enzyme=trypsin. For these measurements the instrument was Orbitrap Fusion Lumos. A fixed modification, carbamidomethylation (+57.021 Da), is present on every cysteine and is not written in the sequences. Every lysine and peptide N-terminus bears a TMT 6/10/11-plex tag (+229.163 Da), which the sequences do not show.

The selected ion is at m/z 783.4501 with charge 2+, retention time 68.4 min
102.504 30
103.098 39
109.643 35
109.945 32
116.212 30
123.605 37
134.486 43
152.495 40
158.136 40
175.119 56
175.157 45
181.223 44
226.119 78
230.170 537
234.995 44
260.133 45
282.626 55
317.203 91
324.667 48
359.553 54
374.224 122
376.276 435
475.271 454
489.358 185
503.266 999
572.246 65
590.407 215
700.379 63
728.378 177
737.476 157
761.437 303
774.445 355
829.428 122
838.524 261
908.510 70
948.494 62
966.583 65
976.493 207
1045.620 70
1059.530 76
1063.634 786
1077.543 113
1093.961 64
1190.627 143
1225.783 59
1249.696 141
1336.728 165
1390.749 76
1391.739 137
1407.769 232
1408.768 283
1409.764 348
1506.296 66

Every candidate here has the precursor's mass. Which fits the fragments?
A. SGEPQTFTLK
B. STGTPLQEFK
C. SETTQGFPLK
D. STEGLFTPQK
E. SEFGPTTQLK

A
Looking at matched b and y ions, we get 16 for A, 5 for B, 6 for C, 4 for D and 6 for E.

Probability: 99%
Identified fragments:
ion	m/z
internal PQ	226.119
whole tag	230.170
b1	317.203
b2	374.224
y1	376.276
a3	475.271
y2	489.358
b3	503.266
y3	590.407
a5	700.379
b5	728.378
y4	737.476
precursor-H2O++	774.445
b6	829.428
y5	838.524
a7	948.494
y6	966.583
b7	976.493
y7-H2O	1045.620
b8-H2O	1059.530
y7	1063.634
b8	1077.543
b9	1190.627
y9	1249.696